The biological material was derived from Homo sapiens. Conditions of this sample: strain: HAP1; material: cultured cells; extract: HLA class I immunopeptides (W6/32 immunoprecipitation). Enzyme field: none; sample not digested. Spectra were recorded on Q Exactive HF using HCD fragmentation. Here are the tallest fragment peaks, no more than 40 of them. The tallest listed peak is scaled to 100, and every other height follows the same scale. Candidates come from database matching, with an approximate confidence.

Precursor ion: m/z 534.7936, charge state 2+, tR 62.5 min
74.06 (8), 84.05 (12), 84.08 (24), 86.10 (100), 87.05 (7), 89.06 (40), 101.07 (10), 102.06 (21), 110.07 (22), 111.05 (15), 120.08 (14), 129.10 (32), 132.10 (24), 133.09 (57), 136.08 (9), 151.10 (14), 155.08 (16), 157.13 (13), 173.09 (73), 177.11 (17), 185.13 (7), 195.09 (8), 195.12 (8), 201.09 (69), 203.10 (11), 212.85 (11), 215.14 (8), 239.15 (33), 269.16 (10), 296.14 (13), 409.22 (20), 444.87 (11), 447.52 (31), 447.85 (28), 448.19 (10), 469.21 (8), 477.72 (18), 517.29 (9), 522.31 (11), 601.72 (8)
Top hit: AELTGHISQL [60%]
Observed mass: 1067.573 Da
What each peak is: y1 +L 132.10, b2 +AE 201.09, b6-H2O^2 296.14, a2 173.09, int LTGH 409.22, imm. T 74.06, imm. E-H2O 84.05, imm. L/I 86.10, imm. Q 101.07, imm. E 102.06, imm. H 110.07